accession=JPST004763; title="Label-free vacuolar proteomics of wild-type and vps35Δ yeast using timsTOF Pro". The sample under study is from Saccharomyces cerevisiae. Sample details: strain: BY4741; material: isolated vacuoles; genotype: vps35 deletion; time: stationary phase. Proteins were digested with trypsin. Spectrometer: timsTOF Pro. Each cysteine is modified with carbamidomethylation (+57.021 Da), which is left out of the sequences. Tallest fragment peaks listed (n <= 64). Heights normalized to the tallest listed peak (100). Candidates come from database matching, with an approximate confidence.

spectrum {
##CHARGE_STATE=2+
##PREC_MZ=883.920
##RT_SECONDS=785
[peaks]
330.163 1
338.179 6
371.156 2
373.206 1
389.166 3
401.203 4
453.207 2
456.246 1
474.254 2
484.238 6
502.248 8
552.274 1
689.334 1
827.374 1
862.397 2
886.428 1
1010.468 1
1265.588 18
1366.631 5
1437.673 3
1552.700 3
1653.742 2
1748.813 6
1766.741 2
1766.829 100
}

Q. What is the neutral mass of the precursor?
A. By the relation M = (m/z − 1.00728) × 2, M is 1765.825 Da.

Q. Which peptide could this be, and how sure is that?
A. ITDATPASFSSHVDYR - 0.99

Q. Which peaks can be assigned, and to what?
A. [(330.163, "b3"), (338.179, "y2"), (373.206, "a4"), (389.166, "internal TDAT"), (401.203, "b4"), (453.207, "y3"), (474.254, "a5"), (484.238, "b5-H2O"), (502.248, "b5"), (552.274, "y4"), (689.334, "y5"), (827.374, "y15(2+)"), (886.428, "b9-H2O"), (1010.468, "y8"), (1265.588, "y11"), (1366.631, "y12"), (1437.673, "y13"), (1552.700, "y14"), (1653.742, "y15"), (1766.829, "p")]

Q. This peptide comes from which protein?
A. Repressible alkaline phosphatase (PHO8, P11491), residues 172 to 187.

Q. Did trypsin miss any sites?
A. Count: 0.